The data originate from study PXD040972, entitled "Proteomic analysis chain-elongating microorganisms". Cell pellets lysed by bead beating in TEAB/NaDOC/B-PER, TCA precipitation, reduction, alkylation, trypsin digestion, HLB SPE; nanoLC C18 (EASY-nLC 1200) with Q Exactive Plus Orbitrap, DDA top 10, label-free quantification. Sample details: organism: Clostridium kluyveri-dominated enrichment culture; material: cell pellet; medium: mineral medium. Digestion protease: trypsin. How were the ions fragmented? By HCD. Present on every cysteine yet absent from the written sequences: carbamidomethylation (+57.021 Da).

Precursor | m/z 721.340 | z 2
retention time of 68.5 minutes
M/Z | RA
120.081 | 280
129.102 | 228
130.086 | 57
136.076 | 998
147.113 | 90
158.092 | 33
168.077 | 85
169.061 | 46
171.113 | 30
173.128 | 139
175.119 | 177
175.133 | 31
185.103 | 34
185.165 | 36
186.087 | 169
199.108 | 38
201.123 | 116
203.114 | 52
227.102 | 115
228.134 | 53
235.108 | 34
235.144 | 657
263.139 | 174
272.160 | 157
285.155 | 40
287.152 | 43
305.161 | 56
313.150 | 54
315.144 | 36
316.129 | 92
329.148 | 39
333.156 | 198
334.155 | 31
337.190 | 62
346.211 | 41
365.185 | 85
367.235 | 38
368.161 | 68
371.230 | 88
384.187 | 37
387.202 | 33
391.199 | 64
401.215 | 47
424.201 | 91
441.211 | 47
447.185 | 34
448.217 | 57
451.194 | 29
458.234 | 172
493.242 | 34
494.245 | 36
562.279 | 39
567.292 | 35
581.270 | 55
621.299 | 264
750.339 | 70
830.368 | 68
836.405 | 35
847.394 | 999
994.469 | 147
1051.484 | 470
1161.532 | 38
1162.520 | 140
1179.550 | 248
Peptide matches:
1. YVQGFPEYGPER (very strong)
PTMs: none
Bonds covered: 9 of 11
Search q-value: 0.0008
Precursor neutral mass: 1440.665 Da
Residues whose order the peaks leave open: Y1-V2, P10-E11
Interpreted peaks: 120.081: imm. F, 136.076: imm. Y, 158.092: y1-NH3, 175.119: y1, 186.087: QG internal, 199.108: PE-CO internal, 227.102: PE internal, 228.134: VQ internal, 235.144: a2, 263.139: b2, 285.155: VQG internal, 333.156: QGF internal, 384.187: y3-NH3, 391.199: b3, 401.215: y3, 424.201: y7++, 441.211: y4-NH3, 447.185: PEYG internal, 448.217: b4, 458.234: y4, 581.270: y10-H2O++, 621.299: y5, 750.339: y6, 830.368: y7-NH3, 847.394: y7, 994.469: y8, 1051.484: y9, 1161.532: y10-H2O, 1162.520: y10-NH3, 1179.550: y10